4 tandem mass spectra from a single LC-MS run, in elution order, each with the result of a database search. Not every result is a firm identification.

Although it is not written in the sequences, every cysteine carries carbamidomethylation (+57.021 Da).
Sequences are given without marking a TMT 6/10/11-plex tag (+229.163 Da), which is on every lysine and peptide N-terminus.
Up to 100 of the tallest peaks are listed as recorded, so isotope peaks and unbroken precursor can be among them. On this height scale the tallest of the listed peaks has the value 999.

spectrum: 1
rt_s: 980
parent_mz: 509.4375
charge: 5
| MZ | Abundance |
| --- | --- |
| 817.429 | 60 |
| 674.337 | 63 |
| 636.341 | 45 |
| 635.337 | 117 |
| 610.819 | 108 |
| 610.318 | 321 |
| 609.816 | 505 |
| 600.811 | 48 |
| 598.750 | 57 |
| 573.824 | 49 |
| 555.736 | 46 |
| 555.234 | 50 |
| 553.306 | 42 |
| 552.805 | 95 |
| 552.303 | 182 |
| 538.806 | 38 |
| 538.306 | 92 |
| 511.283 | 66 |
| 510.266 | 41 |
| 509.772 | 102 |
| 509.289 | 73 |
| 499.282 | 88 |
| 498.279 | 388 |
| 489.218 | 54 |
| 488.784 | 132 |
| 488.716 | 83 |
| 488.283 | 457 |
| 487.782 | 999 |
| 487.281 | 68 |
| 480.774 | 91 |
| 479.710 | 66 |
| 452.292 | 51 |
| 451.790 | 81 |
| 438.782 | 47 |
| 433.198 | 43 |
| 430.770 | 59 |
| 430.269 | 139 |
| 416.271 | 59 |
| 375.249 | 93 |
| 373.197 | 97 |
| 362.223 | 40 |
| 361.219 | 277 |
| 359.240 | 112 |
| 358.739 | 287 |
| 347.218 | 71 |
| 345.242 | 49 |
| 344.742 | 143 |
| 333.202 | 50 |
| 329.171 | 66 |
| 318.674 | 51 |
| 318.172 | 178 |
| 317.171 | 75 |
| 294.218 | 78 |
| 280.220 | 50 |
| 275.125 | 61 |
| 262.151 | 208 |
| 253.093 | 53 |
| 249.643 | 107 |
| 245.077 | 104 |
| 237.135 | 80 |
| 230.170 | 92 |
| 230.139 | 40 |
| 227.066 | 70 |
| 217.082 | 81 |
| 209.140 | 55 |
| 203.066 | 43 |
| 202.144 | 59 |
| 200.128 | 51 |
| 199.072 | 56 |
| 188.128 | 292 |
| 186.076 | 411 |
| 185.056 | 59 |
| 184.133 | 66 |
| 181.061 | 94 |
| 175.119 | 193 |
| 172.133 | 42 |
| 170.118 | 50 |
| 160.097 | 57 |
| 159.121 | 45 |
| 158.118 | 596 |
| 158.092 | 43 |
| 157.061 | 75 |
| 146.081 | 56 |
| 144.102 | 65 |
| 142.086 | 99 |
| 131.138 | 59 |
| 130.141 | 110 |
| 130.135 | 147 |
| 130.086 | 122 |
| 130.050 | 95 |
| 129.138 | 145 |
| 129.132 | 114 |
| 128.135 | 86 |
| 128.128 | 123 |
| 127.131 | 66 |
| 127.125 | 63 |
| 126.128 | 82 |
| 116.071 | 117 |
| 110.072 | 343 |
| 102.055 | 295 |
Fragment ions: 487.782 b4++ | 609.816 b6++ | 488.283 b4++ 13C | 498.279 y4 | 110.072 imm(H) | 610.318 b6++ 13C | 102.055 imm(E) | 358.739 b2++ | 361.219 y3 | 262.151 y2 | 175.119 y1 | 552.303 b5++ | 318.172 y5++ | 130.135 reporter | 129.138 reporter | 430.269 b3++ | 488.784 b4++ 13C2 | 128.128 reporter | 635.337 y5 | 129.132 reporter | 359.240 b2++ 13C | 130.141 reporter | 610.819 b6++ 13C2 | 249.643 y4++ | 245.077 internal DE | 552.805 b5++ 13C | 230.170 intact tag | 499.282 y4 13C | 128.135 reporter | 488.716 y8-H2O++ | 126.128 reporter | 217.082 internal ES | 237.135 internal HV | 294.218 b1++ | 227.066 internal DE-H2O | 127.131 reporter | 127.125 reporter | 674.337 b7++ | 275.125 internal HH | 131.138 reporter | 430.770 b3++ 13C | 185.056 internal SD-H2O | 598.750 y10++ | 199.072 internal ES-H2O | 209.140 internal HV-CO | 489.218 internal DHHV | 253.093 internal DH | 318.674 y5++ 13C | 555.234 y9++ | 600.811 b6-H2O++ | 555.736 y9++ 13C | 636.341 y5 13C | 158.092 y1-NH3 | 203.066 internal SD | 433.198 y7++ | 553.306 b5++ 13C2 | 362.223 y3 13C
Matches: {"KEE(+14.02)DEDESDEDDHHVSR": "80%", "KE(+14.02)EDEDESDEDDHHVSR": "5%"}
The fragments leave the site open.
From protein: Histidine-rich calcium-binding protein (Hrc, Q9WVE4)
Organism: Mus musculus

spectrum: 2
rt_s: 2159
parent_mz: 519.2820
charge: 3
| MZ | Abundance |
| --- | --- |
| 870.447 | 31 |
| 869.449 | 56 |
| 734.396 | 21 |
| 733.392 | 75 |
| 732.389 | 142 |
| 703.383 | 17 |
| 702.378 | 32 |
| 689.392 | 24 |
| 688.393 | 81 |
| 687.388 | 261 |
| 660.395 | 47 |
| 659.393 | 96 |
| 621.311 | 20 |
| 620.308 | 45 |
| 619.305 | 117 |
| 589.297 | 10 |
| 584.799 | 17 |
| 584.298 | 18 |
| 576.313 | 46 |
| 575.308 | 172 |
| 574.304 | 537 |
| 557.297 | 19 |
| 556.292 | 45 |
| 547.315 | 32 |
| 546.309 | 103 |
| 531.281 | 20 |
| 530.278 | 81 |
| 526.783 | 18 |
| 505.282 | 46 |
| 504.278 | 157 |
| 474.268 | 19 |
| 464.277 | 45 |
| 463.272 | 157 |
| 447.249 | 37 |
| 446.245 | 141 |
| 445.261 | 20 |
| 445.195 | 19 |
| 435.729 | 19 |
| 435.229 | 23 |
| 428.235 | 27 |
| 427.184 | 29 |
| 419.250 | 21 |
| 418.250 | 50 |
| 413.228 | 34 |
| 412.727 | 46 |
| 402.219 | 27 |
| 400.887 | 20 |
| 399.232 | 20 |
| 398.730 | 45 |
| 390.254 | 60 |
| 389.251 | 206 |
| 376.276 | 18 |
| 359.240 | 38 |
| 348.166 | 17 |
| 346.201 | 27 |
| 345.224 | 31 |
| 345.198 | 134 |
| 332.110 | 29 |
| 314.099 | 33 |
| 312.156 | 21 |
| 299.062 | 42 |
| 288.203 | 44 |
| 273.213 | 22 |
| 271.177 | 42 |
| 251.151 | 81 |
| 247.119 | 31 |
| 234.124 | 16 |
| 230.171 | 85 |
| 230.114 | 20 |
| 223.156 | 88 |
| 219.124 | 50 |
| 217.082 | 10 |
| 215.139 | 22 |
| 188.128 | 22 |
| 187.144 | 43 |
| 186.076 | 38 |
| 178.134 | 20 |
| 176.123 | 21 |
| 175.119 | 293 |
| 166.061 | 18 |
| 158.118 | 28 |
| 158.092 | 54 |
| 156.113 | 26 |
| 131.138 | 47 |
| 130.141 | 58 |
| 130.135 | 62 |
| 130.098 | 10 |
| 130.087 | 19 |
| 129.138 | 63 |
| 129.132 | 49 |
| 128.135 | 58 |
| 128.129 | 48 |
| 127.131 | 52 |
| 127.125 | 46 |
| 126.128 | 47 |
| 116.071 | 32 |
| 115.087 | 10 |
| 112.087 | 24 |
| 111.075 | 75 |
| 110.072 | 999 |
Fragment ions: 110.072 imm(H) | 574.304 b3 | 175.119 y1 | 687.388 b4 | 389.251 y3 | 575.308 b3 13C | 504.278 y4 | 732.389 y6 | 446.245 b2 | 345.198 b1 | 619.305 y5 | 546.309 a3 | 659.393 a4 | 223.156 internal LH-CO | 230.171 intact tag | 688.393 b4 13C | 251.151 internal LH | 111.075 imm(H) 13C | 733.392 y6 13C | 129.138 reporter | 130.135 reporter | 390.254 y3 13C | 128.135 reporter | 130.141 reporter | 869.449 y7 | 158.092 y1-NH3 | 127.131 reporter | 418.250 a2 | 129.132 reporter | 128.129 reporter | 126.128 reporter | 660.395 a4 13C | 131.138 reporter | 505.282 y4 13C | 412.727 b5++ | 127.125 reporter | 576.313 b3 13C2 | 556.292 b3-H2O | 620.308 y5 13C | 288.203 y2 | 187.144 internal TL-CO | 271.177 y2-NH3 | 447.249 b2 13C | 413.228 b5++ 13C | 314.099 internal DDT-H2O | 547.315 a3 13C | 870.447 y7 13C | 332.110 internal DDT | 428.235 b2-H2O | 346.201 b1 13C | 689.392 b4 13C2 | 112.087 imm(R-NH3) | 435.229 y7++ | 215.139 internal TL | 734.396 y6 13C2 | 176.123 y1 13C | 419.250 a2 13C | 621.311 y5 13C2 | 230.114 internal TQ | 445.195 internal LDDT | 557.297 b3-H2O 13C | 435.729 y7++ 13C | 526.783 b7++ | 584.298 b8++ | 584.799 b8++ 13C | 217.082 internal DT
Matches: {"DTQLHLDDTLR": "75%"}

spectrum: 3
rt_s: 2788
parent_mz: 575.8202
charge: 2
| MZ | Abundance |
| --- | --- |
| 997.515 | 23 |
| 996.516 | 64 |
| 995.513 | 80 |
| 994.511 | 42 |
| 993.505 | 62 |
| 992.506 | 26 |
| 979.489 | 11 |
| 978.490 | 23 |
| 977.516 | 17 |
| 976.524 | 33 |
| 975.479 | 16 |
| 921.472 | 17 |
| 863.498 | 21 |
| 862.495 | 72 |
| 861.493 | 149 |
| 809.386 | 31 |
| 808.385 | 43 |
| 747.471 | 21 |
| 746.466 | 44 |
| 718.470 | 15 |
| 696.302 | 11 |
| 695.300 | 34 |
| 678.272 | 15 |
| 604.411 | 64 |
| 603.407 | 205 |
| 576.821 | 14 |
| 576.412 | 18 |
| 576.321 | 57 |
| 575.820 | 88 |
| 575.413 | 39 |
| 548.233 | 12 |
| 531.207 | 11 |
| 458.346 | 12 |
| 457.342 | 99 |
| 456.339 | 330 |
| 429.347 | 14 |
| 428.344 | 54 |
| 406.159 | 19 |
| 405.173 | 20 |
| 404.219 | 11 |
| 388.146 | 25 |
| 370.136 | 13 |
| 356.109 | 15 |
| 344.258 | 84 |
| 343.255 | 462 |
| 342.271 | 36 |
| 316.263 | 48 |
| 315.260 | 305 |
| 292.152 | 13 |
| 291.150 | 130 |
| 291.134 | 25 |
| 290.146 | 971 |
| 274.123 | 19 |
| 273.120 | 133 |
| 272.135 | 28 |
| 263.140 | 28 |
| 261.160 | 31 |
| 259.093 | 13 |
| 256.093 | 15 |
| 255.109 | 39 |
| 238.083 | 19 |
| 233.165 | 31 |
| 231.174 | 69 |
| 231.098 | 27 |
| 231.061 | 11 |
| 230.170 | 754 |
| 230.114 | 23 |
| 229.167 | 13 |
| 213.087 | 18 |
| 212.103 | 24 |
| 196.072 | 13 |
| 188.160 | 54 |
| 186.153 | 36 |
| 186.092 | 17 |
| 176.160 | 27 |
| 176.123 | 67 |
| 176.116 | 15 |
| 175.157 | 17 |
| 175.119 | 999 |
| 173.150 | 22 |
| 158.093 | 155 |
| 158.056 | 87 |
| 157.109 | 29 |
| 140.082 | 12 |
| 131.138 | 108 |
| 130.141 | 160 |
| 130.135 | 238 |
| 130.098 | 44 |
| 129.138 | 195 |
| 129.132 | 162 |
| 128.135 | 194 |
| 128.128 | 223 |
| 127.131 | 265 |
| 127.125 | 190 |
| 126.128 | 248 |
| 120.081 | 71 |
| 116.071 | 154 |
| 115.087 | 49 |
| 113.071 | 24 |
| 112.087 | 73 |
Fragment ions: 175.119 y1 | 290.146 y2 | 230.170 intact tag | 343.255 b1 | 456.339 b2 | 315.260 a1 | 127.131 reporter | 126.128 reporter | 130.135 reporter | 128.128 reporter | 603.407 b3 | 129.138 reporter | 128.135 reporter | 127.125 reporter | 129.132 reporter | 130.141 reporter | 158.093 y1-NH3 | 861.493 b5 | 273.120 y2-NH3 | 291.150 y2 13C | 131.138 reporter | 457.342 b2 13C | 575.820 precursor++ | 344.258 b1 13C | 112.087 imm(R-NH3) | 862.495 b5 13C | 120.081 imm(F) | 231.174 intact tag 13C | 176.123 y1 13C | 604.411 b3 13C | 576.321 precursor++ 13C | 428.344 a2 | 316.263 a1 13C | 746.466 b4 | 808.385 y6 | 695.300 y5 | 976.524 b6 | 261.160 internal IF | 809.386 y6 13C | 233.165 internal IF-CO | 157.109 y1-H2O | 263.140 internal FE(+14.02)-CO | 272.135 y2-H2O | 231.098 internal E(+14.02)D-CO | 388.146 y3-NH3 | 291.134 internal FE(+14.02) | 863.498 b5 13C2 | 747.471 b4 13C | 405.173 y3 | 406.159 internal FE(+14.02)D | 274.123 y2-NH3 13C | 678.272 y5-NH3 | 718.470 a4 | 429.347 a2 13C | 576.821 precursor++ 13C2 | 259.093 internal E(+14.02)D | 292.152 y2 13C2 | 548.233 y4 | 458.346 b2 13C2 | 231.061 internal DD | 404.219 internal IFE(+14.02) | 531.207 y4-NH3 | 696.302 y5 13C
Matches: {"IIFE(+14.02)DDR": "90%"}
Share of listed intensity explained: 87%
From protein: Adenosine 5'-monophosphoramidase HINT1 (Hint1, P70349)
Organism: Mus musculus

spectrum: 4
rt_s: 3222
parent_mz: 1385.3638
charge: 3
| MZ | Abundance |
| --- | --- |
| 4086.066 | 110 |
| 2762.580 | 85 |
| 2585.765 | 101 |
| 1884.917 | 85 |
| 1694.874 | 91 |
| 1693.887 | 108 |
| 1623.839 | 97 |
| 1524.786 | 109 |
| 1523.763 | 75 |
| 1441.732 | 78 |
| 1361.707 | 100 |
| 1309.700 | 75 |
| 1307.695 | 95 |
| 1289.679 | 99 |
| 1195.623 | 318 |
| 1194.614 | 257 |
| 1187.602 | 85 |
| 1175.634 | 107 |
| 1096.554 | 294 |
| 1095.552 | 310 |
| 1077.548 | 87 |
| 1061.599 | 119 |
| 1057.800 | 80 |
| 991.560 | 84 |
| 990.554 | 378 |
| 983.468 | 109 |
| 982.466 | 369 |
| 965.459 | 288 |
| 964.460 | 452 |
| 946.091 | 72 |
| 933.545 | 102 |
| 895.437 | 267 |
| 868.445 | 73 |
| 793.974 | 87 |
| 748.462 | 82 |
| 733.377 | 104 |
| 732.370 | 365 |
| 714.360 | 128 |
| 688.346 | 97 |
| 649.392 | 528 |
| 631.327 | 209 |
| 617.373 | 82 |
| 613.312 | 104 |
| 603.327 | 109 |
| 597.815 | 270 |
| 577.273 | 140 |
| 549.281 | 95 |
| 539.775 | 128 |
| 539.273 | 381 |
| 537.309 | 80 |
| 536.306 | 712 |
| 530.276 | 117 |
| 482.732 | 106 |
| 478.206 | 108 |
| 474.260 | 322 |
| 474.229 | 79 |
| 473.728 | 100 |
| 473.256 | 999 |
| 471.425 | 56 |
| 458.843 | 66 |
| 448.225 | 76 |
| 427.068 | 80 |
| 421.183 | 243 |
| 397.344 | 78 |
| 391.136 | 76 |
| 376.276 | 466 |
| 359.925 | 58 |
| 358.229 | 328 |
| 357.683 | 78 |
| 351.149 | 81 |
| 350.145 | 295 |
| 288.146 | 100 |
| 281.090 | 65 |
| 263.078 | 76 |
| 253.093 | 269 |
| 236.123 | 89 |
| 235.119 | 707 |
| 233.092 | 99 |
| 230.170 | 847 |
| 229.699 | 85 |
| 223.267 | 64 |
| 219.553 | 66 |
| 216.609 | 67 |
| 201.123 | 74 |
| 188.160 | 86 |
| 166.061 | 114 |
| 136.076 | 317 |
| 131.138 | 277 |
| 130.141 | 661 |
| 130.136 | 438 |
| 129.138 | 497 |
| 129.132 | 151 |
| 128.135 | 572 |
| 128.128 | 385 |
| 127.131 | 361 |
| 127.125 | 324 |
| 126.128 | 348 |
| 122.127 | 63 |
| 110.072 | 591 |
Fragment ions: 473.256 b2 | 230.170 intact tag | 536.306 y2 | 235.119 internal PH | 130.141 reporter | 110.072 imm(H) | 128.135 reporter | 649.392 y3 | 129.138 reporter | 376.276 y1 | 964.460 b7-H2O | 130.136 reporter | 128.128 reporter | 990.554 y7 | 982.466 b7 | 732.370 b5 | 127.131 reporter | 126.128 reporter | 358.229 b1 | 127.125 reporter | 474.260 b2 13C | 1195.623 b9 13C | 136.076 imm(Y) | 1095.552 b8 | 350.145 internal PHD | 1096.554 b8 13C | 965.459 b7-H2O 13C | 131.138 reporter | 253.093 internal HD | 895.437 b6 | 1194.614 b9 | 421.183 internal APHD | 631.327 b4 | 129.132 reporter | 577.273 internal PHDAGV | 714.360 b5-H2O | 1061.599 y8 | 530.276 b3 | 983.468 b7 13C | 603.327 a4 | 478.206 internal PHDAG | 1693.887 b14 | 1175.634 y9 | 733.377 b5 13C | 613.312 b4-H2O | 933.545 y6 | 1361.707 y11 | 1289.679 b10-H2O | 1307.695 b10 | 236.123 internal PH 13C | 1077.548 b8-H2O | 1884.917 y15 | 991.560 y7 13C | 748.462 y4 | 351.149 internal PHD 13C | 537.309 y2 13C | 1523.763 b12 | 201.123 internal SL
Matches: {"QDGTTYSLVLTDVAPHDAGVYTCVAN(+0.98)NAGGQVLCK": "50%", "QDGTTYSLVLTDVAPHDAGVYTCVANNAGGQVLCK selected as M+1": "35%"}
The extra dalton could be deamidation or an isotope peak.
From protein: Obscurin (Obscn, A2AAJ9)
Organism: Mus musculus

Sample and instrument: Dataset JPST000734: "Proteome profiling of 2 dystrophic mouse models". The material is from Mus musculus. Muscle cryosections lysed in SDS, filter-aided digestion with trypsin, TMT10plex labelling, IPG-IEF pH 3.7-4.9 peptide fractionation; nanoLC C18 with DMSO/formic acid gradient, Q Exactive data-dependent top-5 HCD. Conditions of this sample: strain: C57BL/6 background; material: tibialis anterior muscle; health: mixed: healthy and Duchenne muscular dystrophy models; time: 80 weeks of age; multiplexed genotypes: wild type, mdx, mdx52 (3 mice each); fraction: IEF fraction 30. Proteolysis was carried out with trypsin. The peptide ions were fragmented by HCD; the mass spectrometer was Q Exactive.